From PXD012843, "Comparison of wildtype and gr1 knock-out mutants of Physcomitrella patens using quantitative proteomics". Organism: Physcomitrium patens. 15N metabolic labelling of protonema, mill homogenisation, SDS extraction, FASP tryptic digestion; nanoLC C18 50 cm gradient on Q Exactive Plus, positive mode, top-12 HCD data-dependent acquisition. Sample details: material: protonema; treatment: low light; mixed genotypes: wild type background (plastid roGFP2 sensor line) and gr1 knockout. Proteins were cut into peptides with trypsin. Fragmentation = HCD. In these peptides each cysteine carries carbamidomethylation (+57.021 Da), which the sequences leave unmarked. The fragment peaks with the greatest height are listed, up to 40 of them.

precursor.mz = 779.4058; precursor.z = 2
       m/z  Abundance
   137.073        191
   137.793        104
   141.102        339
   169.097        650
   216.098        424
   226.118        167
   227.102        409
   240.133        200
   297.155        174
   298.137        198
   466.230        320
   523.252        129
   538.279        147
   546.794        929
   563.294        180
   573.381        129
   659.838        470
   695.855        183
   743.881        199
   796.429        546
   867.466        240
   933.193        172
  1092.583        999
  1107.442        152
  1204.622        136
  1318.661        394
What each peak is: y7 = 796.429, y8 = 867.466, y10 = 1092.583, y10^2 = 546.794, y12 = 1318.661, y12^2 = 659.838, y14^2 = 743.881, b2 = 169.097, b3 = 240.133, b5 = 466.230, y10-NH3^2 = 538.279, a2 = 141.102, PQ internal = 226.118, PE internal = 227.102, PQA internal = 297.155, APE internal = 298.137, PEPQA internal = 523.252
Possible peptides:
- APAPEPQAPVEQRPA	very likely
Chemical formula: C68H108N20O22 | Monoisotopic mass: 1556.7947 Da | Bond coverage: 6 of 14 | Protein: Uncharacterized protein (LOC112295435, A0A7I4BIY4) | Location: 156-170 | Taxon: Physcomitrium patens | Observed mass: 1556.797 Da